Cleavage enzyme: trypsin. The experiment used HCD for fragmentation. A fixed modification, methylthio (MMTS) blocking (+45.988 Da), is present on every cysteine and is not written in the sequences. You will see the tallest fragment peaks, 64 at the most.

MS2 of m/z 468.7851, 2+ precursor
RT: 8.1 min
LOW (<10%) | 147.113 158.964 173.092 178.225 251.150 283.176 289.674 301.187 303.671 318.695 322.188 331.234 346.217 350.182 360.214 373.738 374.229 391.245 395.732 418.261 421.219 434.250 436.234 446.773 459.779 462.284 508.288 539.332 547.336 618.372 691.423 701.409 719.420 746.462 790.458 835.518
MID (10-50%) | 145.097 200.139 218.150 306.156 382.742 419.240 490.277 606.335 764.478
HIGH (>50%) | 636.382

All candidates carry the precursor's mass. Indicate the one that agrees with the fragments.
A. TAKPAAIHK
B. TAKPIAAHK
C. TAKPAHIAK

The answer is TAKPAHIAK, option C. Matched b and y ion counts: 12 for A, 12 for B and 18 for C.

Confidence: firm
Matched peaks: 636.382 y(6) | 382.742 y(7)++ | 764.478 y(7) | 218.150 y(2) | 145.097 a(2) | 419.240 internal-PAHI | 200.139 y(2)-H2O | 606.335 b(6) | 490.277 internal-PAHIA | 306.156 internal-PAH | 173.092 b(2) | 303.671 b(6)++ | 147.113 y(1) | 719.420 b(7) | 790.458 b(8) | 360.214 b(7)++ | 331.234 y(3) | 459.779 precursor-H2O++ | 374.229 y(7)-NH3++ | 395.732 b(8)++ | 418.261 y(8)++ | 539.332 y(5) | 318.695 y(6)++ | 835.518 y(8) | 434.250 internal-KPAH | 251.150 internal-HI | 301.187 b(3) | 322.188 internal-AHI | 691.423 a(7) | 283.176 b(3)-H2O | 701.409 b(7)-H2O